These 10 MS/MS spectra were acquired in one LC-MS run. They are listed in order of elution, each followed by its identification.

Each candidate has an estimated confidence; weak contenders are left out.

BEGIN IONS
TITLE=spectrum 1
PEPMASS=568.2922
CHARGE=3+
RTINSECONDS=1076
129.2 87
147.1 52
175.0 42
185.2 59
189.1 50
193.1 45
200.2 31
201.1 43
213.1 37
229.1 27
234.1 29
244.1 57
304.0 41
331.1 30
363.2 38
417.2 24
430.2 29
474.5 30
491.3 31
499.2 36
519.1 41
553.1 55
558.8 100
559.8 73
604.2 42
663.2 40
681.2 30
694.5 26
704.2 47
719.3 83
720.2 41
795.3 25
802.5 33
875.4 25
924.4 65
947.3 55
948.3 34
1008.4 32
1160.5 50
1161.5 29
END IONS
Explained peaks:
ion	m/z
y1 +K	147.1
y2 +S	234.1
y3 +E	363.2
y4 +K	491.3
y6 +NV	704.2
y10	1160.5
y12^2 +NI	694.5
y14^2 +SE	802.5
b4	430.2
y1-H2O	129.2
y10 isotope	1161.5
Top candidate: VSENIENNVNVKESK (99%)
Stretches of unproven order: S2-E3, E6-V9, N10-V11

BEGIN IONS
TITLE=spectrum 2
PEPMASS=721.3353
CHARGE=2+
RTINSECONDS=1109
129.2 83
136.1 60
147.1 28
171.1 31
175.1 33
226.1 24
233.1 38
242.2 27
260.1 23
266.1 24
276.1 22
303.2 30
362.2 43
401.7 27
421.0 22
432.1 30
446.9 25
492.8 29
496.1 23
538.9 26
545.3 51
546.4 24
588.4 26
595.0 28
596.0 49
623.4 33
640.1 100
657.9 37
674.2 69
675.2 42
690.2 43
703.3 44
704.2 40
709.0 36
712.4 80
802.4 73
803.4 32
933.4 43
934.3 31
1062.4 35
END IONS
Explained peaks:
ion	m/z
y1 +R	175.1
y3 +QE	432.1
y4 +I	545.3
y5 +E	674.2
y6 +K	802.4
y6^2	401.7
y7 +M	933.4
y8 +E	1062.4
b2-H2O	233.1
b5 or y10^2	640.1
precursor-H2O^2	712.4
y4 isotope	546.4
y6 isotope	803.4
y7 isotope	934.3
Top candidate: YSEEMKEIQER (99%)
Stretches of unproven order: Y1-E3, Q9-E10

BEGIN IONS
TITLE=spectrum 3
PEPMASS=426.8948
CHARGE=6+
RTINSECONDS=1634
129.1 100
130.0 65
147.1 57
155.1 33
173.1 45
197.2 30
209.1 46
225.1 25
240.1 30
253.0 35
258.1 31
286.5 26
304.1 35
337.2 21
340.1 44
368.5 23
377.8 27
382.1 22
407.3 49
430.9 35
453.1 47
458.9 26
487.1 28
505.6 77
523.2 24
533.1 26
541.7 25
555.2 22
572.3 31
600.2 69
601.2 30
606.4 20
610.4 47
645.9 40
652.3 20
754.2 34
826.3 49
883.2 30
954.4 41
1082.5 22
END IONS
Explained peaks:
ion	m/z
y1 +K	147.1
y7	826.3
y8 +K	954.4
y9 +Q	1082.5
y9^2	541.7
y11^2 +AH	645.9
y11^3	430.9
b4	453.1
b5 +F	600.2
b7 +PG	754.2
b7^2	377.8
b8 +E	883.2
y1-H2O	129.1
y5-H2O	555.2
a2	173.1
b5 isotope	601.2
Top candidate: LSHDFPGEAAQIAHQKPRPTVEK (90%)
Stretches of unproven order: L1-D4, P6-G7, A9-I12, A13-H14, P17-E22

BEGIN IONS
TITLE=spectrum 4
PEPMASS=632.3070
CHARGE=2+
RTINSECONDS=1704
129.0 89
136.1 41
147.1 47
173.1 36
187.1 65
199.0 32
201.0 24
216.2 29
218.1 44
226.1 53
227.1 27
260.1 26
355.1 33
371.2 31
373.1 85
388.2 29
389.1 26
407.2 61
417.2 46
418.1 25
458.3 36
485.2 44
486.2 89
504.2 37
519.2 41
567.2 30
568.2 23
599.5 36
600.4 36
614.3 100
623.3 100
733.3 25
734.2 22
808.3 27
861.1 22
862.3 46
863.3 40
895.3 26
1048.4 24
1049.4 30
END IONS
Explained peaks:
ion	m/z
y1 +K	147.1
y2 +A	218.1
y5 +TSL	519.2
y7 +DV	733.3
y8 +E	862.3
y10 +GE	1048.4
b2 +QS	216.2
y1-H2O	129.0
y2-NH3	201.0
b2-NH3	199.0
precursor-H2O^2	623.3
Top candidate: QSGEEDVTSLAK (99%)
Stretches of unproven order: Q1-S2, G3-E4, D6-V7, T8-L10

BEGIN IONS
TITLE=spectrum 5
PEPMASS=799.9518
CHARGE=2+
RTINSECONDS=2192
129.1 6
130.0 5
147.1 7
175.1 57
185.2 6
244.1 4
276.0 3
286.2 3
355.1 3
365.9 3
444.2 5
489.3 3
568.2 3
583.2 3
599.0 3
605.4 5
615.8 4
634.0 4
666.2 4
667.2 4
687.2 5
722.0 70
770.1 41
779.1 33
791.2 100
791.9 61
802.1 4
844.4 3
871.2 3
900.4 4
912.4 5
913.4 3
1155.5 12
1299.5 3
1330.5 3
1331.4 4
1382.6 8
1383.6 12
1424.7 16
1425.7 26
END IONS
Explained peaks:
ion	m/z
y1 +R	175.1
y3 +IR	444.2
y5 +NE	687.2
b2 +LA	185.2
b5 +IRE	583.2
b10	1155.5
b12 +IR	1424.7
precursor-H2O^2	791.2
precursor-NH3^2	791.9
Top candidate: LAIRESIENEIRR (90%)
Stretches of unproven order: L1-A2, I3-E5, S6-E8, N9-E10, I11-R12

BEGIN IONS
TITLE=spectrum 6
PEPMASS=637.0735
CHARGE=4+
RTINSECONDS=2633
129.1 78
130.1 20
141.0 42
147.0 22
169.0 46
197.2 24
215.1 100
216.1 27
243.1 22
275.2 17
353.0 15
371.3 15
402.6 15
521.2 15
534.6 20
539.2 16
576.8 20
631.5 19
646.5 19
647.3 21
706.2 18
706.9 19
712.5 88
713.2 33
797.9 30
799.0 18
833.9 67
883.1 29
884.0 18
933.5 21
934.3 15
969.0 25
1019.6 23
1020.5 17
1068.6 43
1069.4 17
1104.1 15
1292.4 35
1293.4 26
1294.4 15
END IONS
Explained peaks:
ion	m/z
y1 +K	147.0
y2 +K	275.2
y11	1292.4
y14^2 +SSK	797.9
y16^2 +VA	883.1
y18^2 +AT	969.0
y19^2 +T	1019.6
y20^3 +P	712.5
b2 +EI	243.1
y1-H2O	129.1
a2	215.1
y18^3 or y5	646.5
y17^2 or b10-H2O	933.5
y11 isotope	1293.4
Top candidate: EIPAPTATVASSKPSMSEDELEKK (90%)
Stretches of unproven order: E1-I2, P3-A4, A7-T8, V9-A10, S11-K13, P14-E22

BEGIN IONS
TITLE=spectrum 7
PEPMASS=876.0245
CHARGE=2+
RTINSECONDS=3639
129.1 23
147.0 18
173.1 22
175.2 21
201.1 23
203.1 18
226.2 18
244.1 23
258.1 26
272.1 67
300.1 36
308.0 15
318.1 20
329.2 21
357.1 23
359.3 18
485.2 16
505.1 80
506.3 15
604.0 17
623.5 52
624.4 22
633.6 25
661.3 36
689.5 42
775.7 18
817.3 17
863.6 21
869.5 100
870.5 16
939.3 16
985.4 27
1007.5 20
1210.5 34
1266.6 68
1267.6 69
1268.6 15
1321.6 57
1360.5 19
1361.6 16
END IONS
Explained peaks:
ion	m/z
y1 +K	147.0
y3 +VL	359.3
y13	1266.6
b2 +TV	201.1
b3 +G	258.1
b4 +V	357.1
b5 +Q	485.2
y1-H2O	129.1
b11-NH3	1007.5
a2	173.1
a4	329.2
Top candidate: TVGVQPAADGKGVIVVLK (90%)
Stretches of unproven order: T1-V2, P6-V15, V16-L17

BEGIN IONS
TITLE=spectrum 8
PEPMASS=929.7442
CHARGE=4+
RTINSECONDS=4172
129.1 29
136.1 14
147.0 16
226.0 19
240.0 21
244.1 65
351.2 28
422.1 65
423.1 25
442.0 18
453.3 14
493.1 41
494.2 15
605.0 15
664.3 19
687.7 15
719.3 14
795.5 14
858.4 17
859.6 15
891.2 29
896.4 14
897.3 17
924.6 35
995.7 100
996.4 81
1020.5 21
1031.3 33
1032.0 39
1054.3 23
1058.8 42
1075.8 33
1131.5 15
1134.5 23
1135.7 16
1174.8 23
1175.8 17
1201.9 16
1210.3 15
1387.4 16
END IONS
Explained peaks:
ion	m/z
y1 +K	147.0
y2 +P	244.1
y8	795.5
y11 +PNK	1134.5
y19^2	995.7
y19^3	664.3
y20^2 +A	1031.3
y20^3	687.7
y22^2 +SI	1131.5
y23^2 +S	1174.8
y24^2 +A	1210.3
y28^3	924.6
b4	351.2
b5 +A	422.1
b6 +A	493.1
b33^3	1054.3
y1-H2O	129.1
y10-NH3	1020.5
a3 or y2-H2O	226.0
b5 isotope	423.1
b6 isotope	494.2
y11 isotope	1135.7
Top candidate: (-17.03)-QAAPAAPLKNPPASASSIAPQTWQGSAPNKPAAQAIPK (90%)
Stretches of unproven order: Q1-P4, P7-N10, P11-S14, S17-I18, P20-A27, P28-K30, P31-A33, Q34-I36

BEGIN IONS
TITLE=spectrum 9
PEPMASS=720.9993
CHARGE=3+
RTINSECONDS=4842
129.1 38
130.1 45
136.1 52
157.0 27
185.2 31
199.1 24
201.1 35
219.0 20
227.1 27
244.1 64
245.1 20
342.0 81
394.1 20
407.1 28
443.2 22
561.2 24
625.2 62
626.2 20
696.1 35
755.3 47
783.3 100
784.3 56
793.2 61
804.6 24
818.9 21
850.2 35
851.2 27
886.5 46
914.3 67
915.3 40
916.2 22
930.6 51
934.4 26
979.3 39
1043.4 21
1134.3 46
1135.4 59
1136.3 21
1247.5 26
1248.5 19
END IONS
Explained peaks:
ion	m/z
y2 +PK	244.1
y3 +Y	407.1
y5 +AM(+15.99)	625.2
y6 +A	696.1
y7 +S	783.3
y8 +M	914.3
b7	793.2
b10 +PED	1134.3
b11 +I	1247.5
b15^2	804.6
y1-H2O	129.1
y2-NH3	227.1
y18-H2O^2	1043.4
b5-H2O	561.2
imm. Y	136.1
y5 isotope	626.2
y7 isotope	784.3
y8 isotope	915.3
b11 isotope	1248.5
Top candidate: GKYDDITPEDIMSAAM(+15.99)YPK (99%)
Stretches of unproven order: G1-T7, P8-D10, P18-K19

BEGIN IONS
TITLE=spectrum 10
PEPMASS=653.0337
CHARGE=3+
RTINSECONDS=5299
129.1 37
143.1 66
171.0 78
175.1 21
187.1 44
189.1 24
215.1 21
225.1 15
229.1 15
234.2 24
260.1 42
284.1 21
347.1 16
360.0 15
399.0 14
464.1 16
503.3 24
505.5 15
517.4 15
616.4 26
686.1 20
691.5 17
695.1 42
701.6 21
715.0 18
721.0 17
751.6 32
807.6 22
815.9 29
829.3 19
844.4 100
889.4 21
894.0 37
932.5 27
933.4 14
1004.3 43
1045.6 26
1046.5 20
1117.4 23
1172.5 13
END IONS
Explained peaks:
ion	m/z
y2 +SK	234.2
y3 +L	347.1
y5 +VA	517.4
y7 +AI	701.6
y11	1172.5
y13^2 +TD	695.1
y14^2 +L	751.6
y15^2 +E	815.9
y16^2 +G	844.4
y17^2 +V	894.0
b2 +VA	171.0
b14^2	721.0
y1-H2O	129.1
y13-H2O^2	686.1
a2	143.1
Top candidate: VAVGELTDEDVKAIVALSK (99%)
Stretches of unproven order: V1-A2, T7-D8, E9-K12, A13-I14, V15-A16, S18-K19

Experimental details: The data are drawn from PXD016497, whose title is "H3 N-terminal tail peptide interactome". Taxon: Xenopus laevis. Proteins were cut into peptides with trypsin. The instrument in this experiment was Orbitrap Fusion; ions were fragmented by HCD. Fragment m/z values are accurate only to about 0.5.